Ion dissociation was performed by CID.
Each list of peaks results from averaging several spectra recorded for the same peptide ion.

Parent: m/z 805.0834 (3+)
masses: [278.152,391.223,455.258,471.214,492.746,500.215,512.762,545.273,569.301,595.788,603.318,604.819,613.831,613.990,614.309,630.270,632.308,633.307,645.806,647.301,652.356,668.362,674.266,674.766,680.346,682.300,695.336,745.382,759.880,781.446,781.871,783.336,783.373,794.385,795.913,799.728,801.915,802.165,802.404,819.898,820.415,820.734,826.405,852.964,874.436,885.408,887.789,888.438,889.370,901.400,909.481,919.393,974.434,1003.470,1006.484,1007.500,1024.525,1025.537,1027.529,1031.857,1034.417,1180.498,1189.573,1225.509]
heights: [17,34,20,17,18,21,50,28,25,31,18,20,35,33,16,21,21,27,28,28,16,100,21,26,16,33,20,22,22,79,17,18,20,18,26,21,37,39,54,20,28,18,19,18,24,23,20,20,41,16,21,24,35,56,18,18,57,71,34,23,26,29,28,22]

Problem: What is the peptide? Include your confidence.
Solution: RIPSDVLQDVTSVEELSFHNK - confident, 99%

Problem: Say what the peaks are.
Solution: [(391.223, "b7 2+"), (455.258, "b8 2+"), (512.762, "b9 2+"), (545.273, "y4"), (569.301, "b5"), (614.309, "y5-H2O"), (632.308, "y5"), (645.806, "y11 2+"), (668.362, "b6"), (695.336, "y12 2+"), (745.382, "y6"), (781.446, "b7"), (826.405, "b15-NH3 2+"), (874.436, "y7"), (909.481, "b8"), (1003.470, "y8"), (1006.484, "b9-H2O"), (1007.500, "b9-NH3"), (1024.525, "b9"), (1025.537, "b9 13C"), (1189.573, "y10")]